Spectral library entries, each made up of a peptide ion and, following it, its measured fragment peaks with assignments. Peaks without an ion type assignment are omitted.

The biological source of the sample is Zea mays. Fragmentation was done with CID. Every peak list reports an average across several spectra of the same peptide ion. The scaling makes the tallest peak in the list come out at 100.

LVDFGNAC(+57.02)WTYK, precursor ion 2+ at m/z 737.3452
310.167 17 y2
328.181 54 b3
329.179 16 b3 iso1
411.217 31 y3
597.290 18 y4
631.260 15 y10(2+)
646.318 12 b6
728.822 34 prec-NH3(2+)
739.308 15 y5-H2O
757.325 43 y5
828.360 26 y6
859.372 17 b8-H2O
942.400 31 y7
999.425 100 y8
1146.494 36 y9
1261.515 91 y10
Assignment confidence: 99%